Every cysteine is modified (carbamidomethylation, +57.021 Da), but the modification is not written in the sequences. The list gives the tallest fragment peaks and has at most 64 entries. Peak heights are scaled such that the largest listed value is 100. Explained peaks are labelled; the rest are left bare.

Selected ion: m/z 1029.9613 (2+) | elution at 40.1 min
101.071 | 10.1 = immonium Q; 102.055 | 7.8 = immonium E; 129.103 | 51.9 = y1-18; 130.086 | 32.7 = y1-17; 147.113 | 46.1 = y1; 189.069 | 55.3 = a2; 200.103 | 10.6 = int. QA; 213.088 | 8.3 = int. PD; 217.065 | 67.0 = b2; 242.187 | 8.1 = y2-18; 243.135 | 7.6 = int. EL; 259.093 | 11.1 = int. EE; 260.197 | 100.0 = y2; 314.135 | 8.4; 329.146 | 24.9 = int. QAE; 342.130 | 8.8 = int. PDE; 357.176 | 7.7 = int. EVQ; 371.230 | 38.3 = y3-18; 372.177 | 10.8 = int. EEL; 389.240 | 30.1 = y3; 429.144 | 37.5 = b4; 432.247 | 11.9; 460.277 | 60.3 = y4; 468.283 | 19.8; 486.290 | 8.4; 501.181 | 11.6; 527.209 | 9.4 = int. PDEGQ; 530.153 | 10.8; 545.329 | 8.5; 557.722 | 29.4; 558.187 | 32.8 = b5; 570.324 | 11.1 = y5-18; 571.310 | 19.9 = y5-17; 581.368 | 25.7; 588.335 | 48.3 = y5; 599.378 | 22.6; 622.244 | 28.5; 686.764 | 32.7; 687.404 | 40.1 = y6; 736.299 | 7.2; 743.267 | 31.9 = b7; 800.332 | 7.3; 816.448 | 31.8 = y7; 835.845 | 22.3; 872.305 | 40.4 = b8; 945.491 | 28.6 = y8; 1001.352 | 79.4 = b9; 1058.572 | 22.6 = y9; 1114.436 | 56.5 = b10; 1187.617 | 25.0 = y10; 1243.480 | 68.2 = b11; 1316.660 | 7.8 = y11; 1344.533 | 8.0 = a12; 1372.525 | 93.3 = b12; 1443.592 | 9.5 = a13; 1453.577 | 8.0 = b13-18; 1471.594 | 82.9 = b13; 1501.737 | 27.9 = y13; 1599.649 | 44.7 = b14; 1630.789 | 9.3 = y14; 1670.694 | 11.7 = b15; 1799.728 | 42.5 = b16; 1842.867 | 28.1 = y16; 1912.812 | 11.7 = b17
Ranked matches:
1) M(+15.99)S(-18.01)PDEGQEELEEVQAELK	strong, 85%
2) M(+15.99)SPD(-18.01)EGQEELEEVQAELK	very weak, 5%
Localization is not certain.
Precursor error: -0.9 ppm | Bond coverage: 14 of 17 | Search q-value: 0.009 | From protein: Putative divalent cation/proton antiporter TMEM165 (Tmem165, P52875) | Location: 181-198 | Taxon: Mus musculus

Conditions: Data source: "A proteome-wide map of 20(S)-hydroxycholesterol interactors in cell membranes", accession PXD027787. The sample derives from Mus musculus. Sample details: strain: NIH3T3; material: cell lysate; extract: biotinylated 20(S)-hydroxycholesterol probe pulldown. Digestion protease: trypsin. The experiment used HCD for fragmentation.